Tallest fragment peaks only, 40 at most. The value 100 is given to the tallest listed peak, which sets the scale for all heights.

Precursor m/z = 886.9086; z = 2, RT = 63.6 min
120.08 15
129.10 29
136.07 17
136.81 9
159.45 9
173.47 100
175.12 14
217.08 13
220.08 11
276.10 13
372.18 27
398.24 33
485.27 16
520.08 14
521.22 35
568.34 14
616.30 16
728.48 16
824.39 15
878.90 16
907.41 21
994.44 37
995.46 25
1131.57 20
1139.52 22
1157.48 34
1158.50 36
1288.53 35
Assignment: KGADIMYSGTIDC(cam)WR
ID confidence: probable, 90%
Modifications: carbamidomethylation on C13
Mass error: +0.3 ppm
Explained intensity: 31%
Bonds covered: 6 of 14
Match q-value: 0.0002
Order taken from the database: K1-D4, M6-Y7, G9-D12, C13-W14
Labelled peaks: 175.12 [y1]; 521.22 [y3]; 907.41 [y7]; 994.44 [y8]; 1288.53 [y10]; 372.18 [b4]; 485.27 [b5]; 136.07 [imm Y]

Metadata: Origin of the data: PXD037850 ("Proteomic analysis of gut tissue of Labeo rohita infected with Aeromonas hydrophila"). The material is from Labeo rohita. Conditions of this sample: material: intestine tissue; treatment: vehicle (PBS injection); time: 48 hours post infection. Proteolysis: trypsin. Run on Orbitrap Fusion, fragmented with HCD.